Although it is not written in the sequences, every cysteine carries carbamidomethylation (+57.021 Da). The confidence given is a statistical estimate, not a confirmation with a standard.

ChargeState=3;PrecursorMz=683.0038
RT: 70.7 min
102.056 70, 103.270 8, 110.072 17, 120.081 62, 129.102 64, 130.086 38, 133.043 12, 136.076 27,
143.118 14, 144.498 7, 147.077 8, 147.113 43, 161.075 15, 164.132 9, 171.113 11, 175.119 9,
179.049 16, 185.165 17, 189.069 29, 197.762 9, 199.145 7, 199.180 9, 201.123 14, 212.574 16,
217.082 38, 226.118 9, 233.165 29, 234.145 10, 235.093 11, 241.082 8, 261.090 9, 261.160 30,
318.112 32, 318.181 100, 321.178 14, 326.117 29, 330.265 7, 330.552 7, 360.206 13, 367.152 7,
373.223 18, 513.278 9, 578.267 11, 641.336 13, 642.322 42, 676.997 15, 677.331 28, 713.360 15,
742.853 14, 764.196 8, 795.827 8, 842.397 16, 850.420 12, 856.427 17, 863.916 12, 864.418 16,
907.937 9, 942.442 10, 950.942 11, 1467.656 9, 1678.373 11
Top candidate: RQVEEAEEEIDRLESSK [confident]
Modified residues: none; Formula: C83H139N25O35; Theoretical neutral mass: 2045.9865 Da; Intensity explained: 37%; Cleavages seen: 9 of 16; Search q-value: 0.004; Protein's organism: Homo sapiens; Measured neutral mass: 2045.990 Da; Stretches of unproven order: R1-E4, E8-D11, L13-E14
Peak identities: 102.056 is imm E, 129.102 is y1-H2O, 147.113 is y1, 642.322 is b5, 130.086 is y1-NH3, 677.331 is precursor-NH3+++, 842.397 is b7, 864.418 is b14++ M+1, 676.997 is precursor-H2O+++, 713.360 is b6, 742.853 is b12++, 321.178 is y3, 360.206 is y6++, 863.916 is b14++, 950.942 is b16++, 234.145 is y2, 942.442 is b16-NH3++, 513.278 is b4

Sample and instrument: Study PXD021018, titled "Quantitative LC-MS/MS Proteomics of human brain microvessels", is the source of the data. The biological source of the sample is Homo sapiens. enzyme=trypsin. Instrument: Q Exactive HF, HCD.